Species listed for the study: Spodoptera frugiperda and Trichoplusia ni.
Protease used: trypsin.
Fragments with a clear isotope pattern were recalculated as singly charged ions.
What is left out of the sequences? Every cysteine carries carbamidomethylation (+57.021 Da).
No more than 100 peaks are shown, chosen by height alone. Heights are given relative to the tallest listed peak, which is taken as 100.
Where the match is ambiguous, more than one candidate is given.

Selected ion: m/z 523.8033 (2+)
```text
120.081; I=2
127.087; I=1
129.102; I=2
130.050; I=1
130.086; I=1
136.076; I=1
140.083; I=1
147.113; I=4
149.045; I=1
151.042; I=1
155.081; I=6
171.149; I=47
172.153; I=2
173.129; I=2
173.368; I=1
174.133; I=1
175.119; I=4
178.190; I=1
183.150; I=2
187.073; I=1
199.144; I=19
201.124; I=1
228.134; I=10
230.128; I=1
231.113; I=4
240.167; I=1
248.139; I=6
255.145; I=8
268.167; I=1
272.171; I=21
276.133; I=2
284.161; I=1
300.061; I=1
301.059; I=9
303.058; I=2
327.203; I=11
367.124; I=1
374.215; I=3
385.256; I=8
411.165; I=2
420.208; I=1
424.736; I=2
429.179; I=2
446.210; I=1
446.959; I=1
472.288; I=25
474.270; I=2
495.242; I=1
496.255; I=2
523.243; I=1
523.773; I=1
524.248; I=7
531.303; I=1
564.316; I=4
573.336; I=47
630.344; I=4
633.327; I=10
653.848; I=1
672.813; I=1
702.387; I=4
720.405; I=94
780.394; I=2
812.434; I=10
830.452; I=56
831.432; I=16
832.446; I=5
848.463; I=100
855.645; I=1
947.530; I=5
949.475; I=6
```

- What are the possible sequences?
  VVQFTSLPR [0.99]

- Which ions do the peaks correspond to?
  120.081: immonium F
171.149: a2
172.153: a2 M+1
173.129: internal SL-CO
175.119: y1
199.144: b2
201.124: internal SL
228.134: y4-NH3 2+
248.139: internal QF-CO
255.145: y2-NH3
272.171: y2
276.133: internal QF
327.203: b3
385.256: y3
424.736: y7 2+
472.288: y4
474.270: b4
573.336: y5
702.387: y6-H2O
720.405: y6
830.452: y7-H2O
831.432: y7-NH3
848.463: y7
947.530: y8

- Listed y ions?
  y1, y2, y3, y4, y5, y6, y7 and y8.

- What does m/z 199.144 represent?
  Peak at m/z 199.144, assigned b2: the first 2 residues (VV), charge 1+.

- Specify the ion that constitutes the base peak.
  mz=848.463; ion=y7; description=the last 7 residues (QFTSLPR), charge 1+